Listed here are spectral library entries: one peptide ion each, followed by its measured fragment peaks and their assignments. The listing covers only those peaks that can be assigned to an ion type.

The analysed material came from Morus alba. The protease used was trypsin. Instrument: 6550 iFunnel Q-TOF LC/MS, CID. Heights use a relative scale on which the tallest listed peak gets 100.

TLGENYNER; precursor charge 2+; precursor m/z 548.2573
BEGIN PEAKS
> 74.059 6 (a1),
> 84.046 4 (Imm-E-H2O),
> 86.096 2 (Imm-L/I),
> 136.078 3 (Imm-Y),
> 175.119 3 (y1),
> 187.072 4 (int(GE)),
> 187.144 100 (a2),
> 215.137 62 (b2),
> 272.161 11 (b3),
> 304.156 3 (y2),
> 339.150 12 (y5-H2O 2+),
> 401.205 2 (b4),
> 418.202 9 (y3),
> 441.184 4 (y7 2+),
> 497.741 15 (y8 2+),
> 515.241 3 (b5),
> 539.749 10 (precursor-NH3 2+),
> 678.313 5 (b6),
> 695.315 14 (y5),
> 824.346 2 (y6),
> 881.380 69 (y7),
> 921.392 3 (b8),
> 977.438 2 (y8-NH3)
END PEAKS
Confidence: confident, 99%